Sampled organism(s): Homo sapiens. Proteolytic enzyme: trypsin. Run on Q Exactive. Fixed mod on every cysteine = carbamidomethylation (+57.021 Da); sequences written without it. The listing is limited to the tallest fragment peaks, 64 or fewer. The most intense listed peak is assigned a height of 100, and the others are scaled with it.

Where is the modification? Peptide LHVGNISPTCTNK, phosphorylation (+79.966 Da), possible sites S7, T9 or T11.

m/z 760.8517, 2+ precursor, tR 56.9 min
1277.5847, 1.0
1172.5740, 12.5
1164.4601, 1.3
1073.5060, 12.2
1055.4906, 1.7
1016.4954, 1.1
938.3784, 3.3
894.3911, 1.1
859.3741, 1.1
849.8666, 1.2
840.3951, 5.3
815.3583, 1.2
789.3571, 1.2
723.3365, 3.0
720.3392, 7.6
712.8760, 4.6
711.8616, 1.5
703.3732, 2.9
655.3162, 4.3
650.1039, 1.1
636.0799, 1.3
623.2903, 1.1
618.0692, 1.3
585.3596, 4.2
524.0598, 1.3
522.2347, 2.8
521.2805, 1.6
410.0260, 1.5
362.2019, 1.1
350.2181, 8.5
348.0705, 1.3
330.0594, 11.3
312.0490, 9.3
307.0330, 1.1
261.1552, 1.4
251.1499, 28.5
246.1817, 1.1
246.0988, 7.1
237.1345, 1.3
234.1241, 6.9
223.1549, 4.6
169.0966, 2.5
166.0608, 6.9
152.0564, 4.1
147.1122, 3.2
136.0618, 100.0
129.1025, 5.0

The modification resides on S7; written in full, LHVGNIS(ph)PTCTNK. Compatible with y5 at 623.2903 and y6 at 720.3392: S7. Not compatible: T9. The evidence from y4 at 522.2347, y5 at 623.2903 and y6 at 720.3392 fits S7 and not T11.

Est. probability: 0.99
Annotated peaks: [(251.1499, "b2"), (1172.5740, "y11-H3PO4"), (1073.5060, "y10-H3PO4"), (350.2181, "b3"), (720.3392, "y6"), (129.1025, "y1-H2O"), (223.1549, "a2"), (655.3162, "y12-H3PO4^2+"), (147.1122, "y1"), (522.2347, "y4"), (521.2805, "b5"), (711.8616, "precursor-H3PO4^2+"), (261.1552, "y2"), (789.3571, "y7-H3PO4"), (623.2903, "y5"), (362.2019, "y3"), (1016.4954, "y9-H3PO4")]